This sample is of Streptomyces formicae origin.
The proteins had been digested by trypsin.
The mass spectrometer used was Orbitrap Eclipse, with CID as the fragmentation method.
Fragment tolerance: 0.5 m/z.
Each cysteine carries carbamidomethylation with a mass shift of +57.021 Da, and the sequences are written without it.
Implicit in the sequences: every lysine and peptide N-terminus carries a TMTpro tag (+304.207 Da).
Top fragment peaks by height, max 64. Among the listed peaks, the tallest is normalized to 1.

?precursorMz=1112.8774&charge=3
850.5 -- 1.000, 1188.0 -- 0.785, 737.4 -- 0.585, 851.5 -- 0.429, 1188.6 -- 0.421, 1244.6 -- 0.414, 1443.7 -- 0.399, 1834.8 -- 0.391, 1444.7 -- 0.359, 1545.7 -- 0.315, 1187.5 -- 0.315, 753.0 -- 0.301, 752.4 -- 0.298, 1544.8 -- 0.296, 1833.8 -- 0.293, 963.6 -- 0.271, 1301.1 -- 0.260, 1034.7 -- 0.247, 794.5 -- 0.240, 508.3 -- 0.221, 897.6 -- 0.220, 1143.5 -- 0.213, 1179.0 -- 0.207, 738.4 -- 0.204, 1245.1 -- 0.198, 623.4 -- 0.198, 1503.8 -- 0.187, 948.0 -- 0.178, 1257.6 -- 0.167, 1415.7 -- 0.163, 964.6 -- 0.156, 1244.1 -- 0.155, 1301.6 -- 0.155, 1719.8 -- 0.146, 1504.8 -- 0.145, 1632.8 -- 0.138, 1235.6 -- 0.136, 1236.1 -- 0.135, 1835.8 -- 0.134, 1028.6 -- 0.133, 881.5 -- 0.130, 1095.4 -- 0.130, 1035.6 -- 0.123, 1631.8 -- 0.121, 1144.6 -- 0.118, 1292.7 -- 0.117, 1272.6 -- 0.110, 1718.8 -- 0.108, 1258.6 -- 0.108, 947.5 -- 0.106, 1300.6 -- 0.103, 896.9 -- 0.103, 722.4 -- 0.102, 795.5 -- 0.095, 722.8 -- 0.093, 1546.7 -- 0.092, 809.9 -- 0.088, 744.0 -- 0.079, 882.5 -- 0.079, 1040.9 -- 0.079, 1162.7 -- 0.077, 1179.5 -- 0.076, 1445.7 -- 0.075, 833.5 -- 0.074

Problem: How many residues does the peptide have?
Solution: 24 residues in total.

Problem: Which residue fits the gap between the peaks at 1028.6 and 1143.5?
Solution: Here the gap is 114.9, a match for aspartate (D) with its residue mass of 115.0.

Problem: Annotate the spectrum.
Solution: 508.3 [y_2]; 623.4 [y_3]; 737.4 [y_4]; 850.5 [y_5]; 963.6 [y_6]; 1034.7 [y_7]; 1162.7 [y_8]; 1503.8 [y_11]; 752.4 [y_11^2+]; 809.9 [y_12^2+]; 896.9 [y_14^2+]; 947.5 [y_15^2+]; 1040.9 [y_16^2+]; 1272.6 [y_20^2+]; 794.5 [b_4]; 881.5 [b_5]; 1028.6 [b_6]; 1143.5 [b_7]; 1257.6 [b_8]; 722.4 [b_9^2+]; 1544.8 [b_10]; 1631.8 [b_11]; 1718.8 [b_12]; 1833.8 [b_13]; 1188.0 [b_18^2+]; 1244.1 [b_19^2+]; 1300.6 [b_20^2+]; 833.5 [y_5-17]; 1443.7 [b_9 or b_23^2+]; 738.4 [y_4 iso1]; 795.5 [b_4 iso1]; 851.5 [y_5 iso1]; 882.5 [b_5 iso1]; 964.6 [y_6 iso1]; 1035.6 [y_7 iso1]; 1258.6 [b_8 iso1]; 1504.8 [y_11 iso1]; 1545.7 [b_10 iso1]; 1632.8 [b_11 iso1]; 1834.8 [b_13 iso1]

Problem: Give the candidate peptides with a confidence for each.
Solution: NFDLSFDNWTSSDPDEQAILNDGK
Probability: 99%

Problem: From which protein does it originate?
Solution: Lipoprotein (KY5_4690c, A0A291QDR2), residues 75 to 98.

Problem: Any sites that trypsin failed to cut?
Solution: It has none.